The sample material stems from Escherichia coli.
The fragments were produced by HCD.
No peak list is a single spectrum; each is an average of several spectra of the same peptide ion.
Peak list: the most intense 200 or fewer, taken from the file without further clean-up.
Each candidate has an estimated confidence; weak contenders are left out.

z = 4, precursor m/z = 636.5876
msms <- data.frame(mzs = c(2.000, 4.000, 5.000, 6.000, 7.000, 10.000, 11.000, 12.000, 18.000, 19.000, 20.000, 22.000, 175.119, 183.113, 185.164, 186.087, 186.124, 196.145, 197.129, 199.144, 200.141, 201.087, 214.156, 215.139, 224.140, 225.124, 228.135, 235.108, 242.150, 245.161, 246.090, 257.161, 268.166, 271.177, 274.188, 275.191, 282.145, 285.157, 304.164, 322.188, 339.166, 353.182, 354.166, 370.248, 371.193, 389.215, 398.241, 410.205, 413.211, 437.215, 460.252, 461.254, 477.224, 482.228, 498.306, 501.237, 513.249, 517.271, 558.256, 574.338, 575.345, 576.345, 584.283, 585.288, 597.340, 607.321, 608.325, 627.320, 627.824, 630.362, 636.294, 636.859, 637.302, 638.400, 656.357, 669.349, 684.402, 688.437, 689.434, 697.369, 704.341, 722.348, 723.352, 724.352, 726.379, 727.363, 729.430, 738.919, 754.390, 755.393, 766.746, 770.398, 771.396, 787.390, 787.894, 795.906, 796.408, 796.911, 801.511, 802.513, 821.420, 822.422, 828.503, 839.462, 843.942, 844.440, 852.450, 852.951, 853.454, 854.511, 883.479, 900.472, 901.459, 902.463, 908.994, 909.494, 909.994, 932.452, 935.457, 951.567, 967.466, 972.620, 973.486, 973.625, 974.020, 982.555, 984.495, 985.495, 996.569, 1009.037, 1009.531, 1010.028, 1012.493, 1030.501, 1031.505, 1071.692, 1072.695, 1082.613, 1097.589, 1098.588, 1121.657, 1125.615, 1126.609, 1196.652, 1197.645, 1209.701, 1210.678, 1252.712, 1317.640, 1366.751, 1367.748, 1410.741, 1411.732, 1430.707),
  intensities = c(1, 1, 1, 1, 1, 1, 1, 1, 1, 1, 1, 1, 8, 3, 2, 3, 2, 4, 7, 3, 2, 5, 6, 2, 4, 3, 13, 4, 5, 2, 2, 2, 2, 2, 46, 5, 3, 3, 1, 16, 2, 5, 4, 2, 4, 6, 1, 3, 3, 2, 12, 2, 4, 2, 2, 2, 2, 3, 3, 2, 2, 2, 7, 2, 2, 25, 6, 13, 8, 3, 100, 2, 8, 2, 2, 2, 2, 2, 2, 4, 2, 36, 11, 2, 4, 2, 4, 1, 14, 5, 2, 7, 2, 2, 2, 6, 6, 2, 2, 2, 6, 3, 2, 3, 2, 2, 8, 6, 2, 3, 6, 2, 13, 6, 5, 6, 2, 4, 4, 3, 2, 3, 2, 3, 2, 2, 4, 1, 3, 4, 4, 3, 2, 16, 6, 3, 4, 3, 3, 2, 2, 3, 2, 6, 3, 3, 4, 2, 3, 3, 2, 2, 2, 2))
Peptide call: GAVQ(deam)GIAELITRPGLMNVDFADVR
Probability: 95%
Next best: none in contention
Modified residues: deamidation on Q4
Theoretical neutral mass: 2542.3214 Da
Matched intensity: 40%
Cleavages seen: 14 of 23
Species: Escherichia coli
Explained peaks:
| m/z | ion |
|---|---|
| 175.119 | y1 |
| 197.129 | internal IT-H2O |
| 200.141 | a3 |
| 201.087 | internal AE |
| 215.139 | internal IT |
| 228.135 | b3 |
| 242.150 | internal GIA |
| 246.090 | internal MN |
| 257.161 | y2-NH3 |
| 268.166 | internal PGL |
| 274.188 | y2 |
| 275.191 | y2 isotope |
| 304.164 | y5++ |
| 339.166 | b4-H2O |
| 371.193 | internal Q(deam)GIA |
| 389.215 | y3 |
| 460.252 | y4 |
| 461.254 | y4 isotope |
| 513.249 | internal PGLMN |
| 607.321 | y5 |
| 608.325 | y5 isotope |
| 704.341 | y6-H2O |
| 722.348 | y6 |
| 723.352 | y6 isotope |
| 724.352 | y6 2nd isotope |
| 727.363 | b8 |
| 787.390 | y14-NH3++ |
| 787.894 | y14-NH3++ isotope |
| 795.906 | y14++ |
| 796.408 | y14++ isotope |
| 796.911 | y14++ 2nd isotope |
| 821.420 | y7 |
| 822.422 | y7 isotope |
| 843.942 | y15-NH3++ |
| 844.440 | y15-NH3++ isotope |
| 852.450 | y15++ |
| 852.951 | y15++ isotope |
| 853.454 | y15++ 2nd isotope |
| 900.472 | y16-NH3++ |
| 908.994 | y16++ |
| 909.494 | y16++ isotope |
| 909.994 | y16++ 2nd isotope |
| 935.457 | y8 |
| 1009.037 | y18++ |
| 1009.531 | y18++ isotope |
| 1010.028 | y18++ 2nd isotope |
| 1210.678 | b12 |